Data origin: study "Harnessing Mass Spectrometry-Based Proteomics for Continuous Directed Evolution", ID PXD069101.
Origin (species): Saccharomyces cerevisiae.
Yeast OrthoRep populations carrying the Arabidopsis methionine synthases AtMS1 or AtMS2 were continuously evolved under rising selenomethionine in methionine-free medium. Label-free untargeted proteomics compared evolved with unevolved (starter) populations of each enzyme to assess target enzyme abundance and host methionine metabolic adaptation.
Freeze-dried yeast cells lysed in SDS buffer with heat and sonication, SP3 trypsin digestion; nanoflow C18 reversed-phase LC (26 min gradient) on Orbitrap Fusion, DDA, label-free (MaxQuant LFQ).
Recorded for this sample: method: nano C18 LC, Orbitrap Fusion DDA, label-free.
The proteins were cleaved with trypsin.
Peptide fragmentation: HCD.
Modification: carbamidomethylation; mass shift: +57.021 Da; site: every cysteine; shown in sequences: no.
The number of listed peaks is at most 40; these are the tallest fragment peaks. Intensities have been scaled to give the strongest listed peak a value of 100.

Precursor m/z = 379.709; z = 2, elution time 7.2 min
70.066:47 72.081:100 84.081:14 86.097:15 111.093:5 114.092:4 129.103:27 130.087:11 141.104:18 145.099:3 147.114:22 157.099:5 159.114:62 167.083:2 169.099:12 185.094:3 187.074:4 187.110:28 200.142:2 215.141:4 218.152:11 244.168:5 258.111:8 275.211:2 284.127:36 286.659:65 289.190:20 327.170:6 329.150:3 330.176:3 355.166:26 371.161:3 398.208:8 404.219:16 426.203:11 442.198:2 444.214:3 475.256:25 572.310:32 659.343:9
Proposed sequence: VSPADAAK (confidence 99%)
Formula: C32H55N9O12 | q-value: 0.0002 | Protein match: Small ribosomal subunit protein eS26A (RPS26A, P39938) | Protein positions: 109-116 | Species: Saccharomyces cerevisiae | Measured neutral mass: 757.403 Da
Ion assignments: 70.066 is imm. P | 72.081 is imm. V | 84.081 is imm. K-17 | 129.103 is y1-18 | 130.087 is y1-17 | 147.114 is y1 | 157.099 is internal SP-28 | 159.114 is a2 | 167.083 is internal SP-18 | 169.099 is b2-18 | 185.094 is internal SP | 187.074 is internal AD | 187.110 is b2 | 200.142 is y2-18 | 218.152 is y2 | 258.111 is internal ADA | 284.127 is internal PAD | 286.659 is y6^2 | 289.190 is y3 | 329.150 is internal ADAA | 330.176 is y7^2 | 355.166 is internal PADA | 371.161 is internal SPAD | 404.219 is y4 | 426.203 is internal PADAA | 475.256 is y5 | 572.310 is y6 | 659.343 is y7